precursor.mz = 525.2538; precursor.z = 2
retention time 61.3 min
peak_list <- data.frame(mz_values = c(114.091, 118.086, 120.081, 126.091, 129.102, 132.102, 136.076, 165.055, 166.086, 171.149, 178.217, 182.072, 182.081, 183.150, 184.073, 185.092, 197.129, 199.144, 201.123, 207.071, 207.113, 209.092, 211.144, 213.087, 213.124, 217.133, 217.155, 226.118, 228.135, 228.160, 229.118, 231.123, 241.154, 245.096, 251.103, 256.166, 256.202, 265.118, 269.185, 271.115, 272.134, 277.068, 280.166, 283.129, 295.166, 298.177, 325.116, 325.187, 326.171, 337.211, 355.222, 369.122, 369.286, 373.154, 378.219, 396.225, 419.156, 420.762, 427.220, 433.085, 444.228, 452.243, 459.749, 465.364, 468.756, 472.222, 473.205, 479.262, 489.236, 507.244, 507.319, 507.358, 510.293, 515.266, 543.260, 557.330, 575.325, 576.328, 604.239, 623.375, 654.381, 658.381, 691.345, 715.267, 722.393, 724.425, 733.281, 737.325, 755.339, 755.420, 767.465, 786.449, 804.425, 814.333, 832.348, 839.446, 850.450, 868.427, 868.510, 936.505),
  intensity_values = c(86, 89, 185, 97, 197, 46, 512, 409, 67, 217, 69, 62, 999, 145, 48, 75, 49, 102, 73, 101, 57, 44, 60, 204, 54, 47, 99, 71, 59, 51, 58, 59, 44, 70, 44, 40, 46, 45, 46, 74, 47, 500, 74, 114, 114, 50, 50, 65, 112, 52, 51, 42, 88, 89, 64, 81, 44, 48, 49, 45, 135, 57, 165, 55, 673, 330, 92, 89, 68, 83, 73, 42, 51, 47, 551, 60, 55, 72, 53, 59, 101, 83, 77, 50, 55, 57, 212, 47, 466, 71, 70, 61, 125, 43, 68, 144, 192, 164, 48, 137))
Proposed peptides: {"M(+15.99)PQVAPDLY": "confident"}
Modified residues: oxidation on M1 | Molecular formula: C47H72N10O15S | Calculated mass: 1048.4899 Da | Intensity explained: 36% | Observed mass: 1048.493 Da | Order not fixed by the main ion series: M1-P2, P6-D7
Peaks accounted for: 182.081 y1, 543.260 b5, 136.076 imm. Y, 755.339 b7, 472.222 b4, 868.427 b8, 444.228 a4, 804.425 b8-CH4SO, 295.166 y2, 326.171 internal-PDL, 373.154 b3, 479.262 b5-CH4SO, 507.244 y4, 396.225 internal-PQVA, 691.345 b7-CH4SO, 245.096 b2, 489.236 y4-H2O, 325.187 internal-PQV, 515.266 a5, 737.325 b7-H2O

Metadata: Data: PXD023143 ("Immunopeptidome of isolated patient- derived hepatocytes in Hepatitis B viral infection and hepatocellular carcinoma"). Species of origin: Homo sapiens. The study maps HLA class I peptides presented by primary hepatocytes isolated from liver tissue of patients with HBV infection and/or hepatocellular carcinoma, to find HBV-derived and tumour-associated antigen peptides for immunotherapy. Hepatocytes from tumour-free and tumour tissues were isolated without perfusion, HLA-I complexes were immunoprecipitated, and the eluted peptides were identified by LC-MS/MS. Keep in mind that nobody digested this sample with a protease before measuring it. MS/MS on Orbitrap Fusion Lumos, fragmentation by HCD.